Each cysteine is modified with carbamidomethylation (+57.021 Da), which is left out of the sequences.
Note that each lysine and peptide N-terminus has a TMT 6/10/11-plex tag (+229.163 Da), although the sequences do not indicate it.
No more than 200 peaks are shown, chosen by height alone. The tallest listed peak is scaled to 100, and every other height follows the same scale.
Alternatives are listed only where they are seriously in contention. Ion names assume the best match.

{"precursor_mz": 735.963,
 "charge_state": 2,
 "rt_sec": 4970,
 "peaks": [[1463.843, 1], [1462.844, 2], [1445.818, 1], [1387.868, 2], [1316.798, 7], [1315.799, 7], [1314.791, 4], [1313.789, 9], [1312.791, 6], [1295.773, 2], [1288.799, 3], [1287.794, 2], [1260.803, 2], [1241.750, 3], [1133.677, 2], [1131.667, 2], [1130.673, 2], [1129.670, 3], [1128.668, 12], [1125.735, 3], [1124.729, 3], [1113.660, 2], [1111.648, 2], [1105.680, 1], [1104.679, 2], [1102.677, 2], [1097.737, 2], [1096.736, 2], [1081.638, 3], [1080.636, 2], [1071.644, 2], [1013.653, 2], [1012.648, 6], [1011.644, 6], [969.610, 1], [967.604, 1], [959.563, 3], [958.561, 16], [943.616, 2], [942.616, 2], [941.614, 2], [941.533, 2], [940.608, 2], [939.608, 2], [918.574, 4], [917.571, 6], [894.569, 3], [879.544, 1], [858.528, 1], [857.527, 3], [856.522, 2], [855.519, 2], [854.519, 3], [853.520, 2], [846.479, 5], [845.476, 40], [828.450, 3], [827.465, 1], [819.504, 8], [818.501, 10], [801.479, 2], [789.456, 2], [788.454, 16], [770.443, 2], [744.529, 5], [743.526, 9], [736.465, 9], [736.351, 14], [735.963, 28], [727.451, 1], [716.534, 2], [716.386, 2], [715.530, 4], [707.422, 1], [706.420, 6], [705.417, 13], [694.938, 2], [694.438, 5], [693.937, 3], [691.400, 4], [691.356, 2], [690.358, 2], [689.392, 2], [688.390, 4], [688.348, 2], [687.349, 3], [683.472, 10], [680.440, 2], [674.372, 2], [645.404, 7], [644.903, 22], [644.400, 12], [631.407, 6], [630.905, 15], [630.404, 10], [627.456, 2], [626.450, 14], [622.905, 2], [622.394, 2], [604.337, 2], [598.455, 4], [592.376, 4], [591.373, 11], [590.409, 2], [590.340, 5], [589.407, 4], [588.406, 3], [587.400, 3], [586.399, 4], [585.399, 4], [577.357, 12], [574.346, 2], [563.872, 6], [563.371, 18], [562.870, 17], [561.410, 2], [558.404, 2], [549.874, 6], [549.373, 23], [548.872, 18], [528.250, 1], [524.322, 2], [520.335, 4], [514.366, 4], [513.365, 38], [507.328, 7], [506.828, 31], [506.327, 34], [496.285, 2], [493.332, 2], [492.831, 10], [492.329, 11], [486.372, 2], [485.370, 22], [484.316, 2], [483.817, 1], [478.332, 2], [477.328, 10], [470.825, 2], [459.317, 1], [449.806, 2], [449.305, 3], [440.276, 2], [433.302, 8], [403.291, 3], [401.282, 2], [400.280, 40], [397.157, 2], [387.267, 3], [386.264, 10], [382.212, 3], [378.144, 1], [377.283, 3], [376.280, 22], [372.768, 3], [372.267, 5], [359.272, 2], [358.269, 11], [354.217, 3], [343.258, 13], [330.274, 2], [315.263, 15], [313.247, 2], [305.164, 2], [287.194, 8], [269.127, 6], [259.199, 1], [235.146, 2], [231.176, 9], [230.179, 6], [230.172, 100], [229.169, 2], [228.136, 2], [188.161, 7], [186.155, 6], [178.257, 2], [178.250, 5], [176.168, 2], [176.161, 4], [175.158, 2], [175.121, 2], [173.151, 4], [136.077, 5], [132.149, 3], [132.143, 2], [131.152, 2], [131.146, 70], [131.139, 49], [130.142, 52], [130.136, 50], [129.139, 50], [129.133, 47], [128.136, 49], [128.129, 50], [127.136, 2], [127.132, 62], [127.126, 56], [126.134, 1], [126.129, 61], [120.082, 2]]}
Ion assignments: 376.280 is y1, 433.302 is y2, 520.335 is y3, 577.357 is y4, 691.400 is y5, 788.454 is y6, 845.476 is y7, 958.561 is y8, 1071.644 is y9, 1128.668 is y10, 343.258 is b1, 400.280 is b2, 513.365 is b3, 626.450 is b4, 683.472 is b5, 894.569 is b7, 358.269 is y1-H2O, 674.372 is y5-NH3, 770.443 is y6-H2O, 827.465 is y7-H2O, 828.450 is y7-NH3, 941.533 is y8-NH3, 1111.648 is y10-NH3, 315.263 is a1, 485.370 is a3, 598.455 is a4, 727.451 is p-NH3++, 735.963 is p++, 269.127 is internal GPN, 382.212 is internal IGPN, 230.172 is cleaved tag, 126.129 is tag reporter, 126.134 is tag reporter, 127.126 is tag reporter, 127.132 is tag reporter, 127.136 is tag reporter, 128.129 is tag reporter, 128.136 is tag reporter, 129.133 is tag reporter, 129.139 is tag reporter, 130.136 is tag reporter, 130.142 is tag reporter, 131.139 is tag reporter, 131.146 is tag reporter, 131.152 is tag reporter, 132.143 is tag reporter isotope, 132.149 is tag reporter isotope, 231.176 is cleaved tag isotope, 359.272 is y1-H2O isotope, 377.283 is y1 isotope, 401.282 is b2 isotope, 486.372 is a3 isotope, 514.366 is b3 isotope, 627.456 is b4 isotope, 736.465 is p++ isotope, 789.456 is y6 isotope, 846.479 is y7 isotope, 959.563 is y8 isotope, 1129.670 is y10 isotope, 1130.673 is y10 2nd isotope, 1131.667 is y10 3rd isotope
Sequences that fit: {"IGIIGPNGSGK": "near certain"}
Modified residues: only the fixed ones; Formula: C60[13C]8H117N15[15N]2O18; Calculated monoisotopic mass: 1469.8972 Da; Backbone bonds with an ion: 10 of 10; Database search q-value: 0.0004; Protein: ABC transporter related (Dhaf_3220, B8G1I7); Taxon: Desulfitobacterium hafniense; Order not shown by the fragments: none

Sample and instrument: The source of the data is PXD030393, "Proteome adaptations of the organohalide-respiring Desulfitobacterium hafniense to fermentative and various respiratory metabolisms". The sample analysed here came from Desulfitobacterium hafniense DCB-2. The sample: strain: DCB-2; material: cells; extract: OFF-Gel peptide fraction; fraction: 12. Proteolysis was carried out with trypsin. The mass spectrometer used was Orbitrap Fusion Lumos, with HCD as the fragmentation method.